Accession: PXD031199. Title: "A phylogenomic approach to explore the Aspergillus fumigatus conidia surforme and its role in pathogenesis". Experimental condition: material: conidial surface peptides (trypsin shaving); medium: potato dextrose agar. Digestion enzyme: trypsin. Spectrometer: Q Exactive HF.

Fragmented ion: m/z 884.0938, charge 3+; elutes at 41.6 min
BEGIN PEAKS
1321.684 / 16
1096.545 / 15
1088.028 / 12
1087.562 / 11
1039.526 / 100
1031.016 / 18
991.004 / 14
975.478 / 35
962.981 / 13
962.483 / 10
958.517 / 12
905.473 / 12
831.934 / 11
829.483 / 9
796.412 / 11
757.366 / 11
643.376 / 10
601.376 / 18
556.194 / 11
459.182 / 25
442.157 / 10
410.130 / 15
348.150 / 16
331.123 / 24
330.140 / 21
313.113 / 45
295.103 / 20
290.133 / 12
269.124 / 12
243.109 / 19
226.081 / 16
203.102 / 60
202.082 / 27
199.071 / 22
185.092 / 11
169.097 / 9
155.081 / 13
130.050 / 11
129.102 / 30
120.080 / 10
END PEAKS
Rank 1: (+42.01)-SSNQNPGNFANRPHEEVENIARK 99%
Modifications: acetylation on the N-terminus; Formula: C110H172N38O39; Theoretical neutral mass: 2649.2644 Da; Cleavages seen: 14 of 22; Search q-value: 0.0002; Measured neutral mass: 2649.260 Da; Order not fixed by the main ion series: S2-N3, N11-R12, P13-H14, V17-E18, N19-K23
Fragment assignments:
* 1039.526 = y18^2+
* 313.113 = b3-H2O
* 129.102 = y1-H2O
* 202.082 = internal-SN
* 459.182 = b4
* 331.123 = b3
* 199.071 = b2-H2O
* 330.140 = internal-SNQ
* 243.109 = internal-NQ
* 1031.016 = y18-NH3^2+
* 601.376 = y5
* 1321.684 = y11
* 1096.545 = y19^2+
* 991.004 = y17^2+
* 155.081 = internal-PG
* 962.981 = y16^2+ iso1
* 905.473 = y15^2+
* 958.517 = y8
* 269.124 = internal-NPG
* 1088.028 = y19-NH3^2+
* 796.412 = y13^2+
* 1087.562 = y9
* 556.194 = b5-NH3
* 831.934 = y14^2+
* 130.050 = b1
* 442.157 = b4-NH3
* 120.080 = imm F
* 962.483 = y16^2+
* 829.483 = y7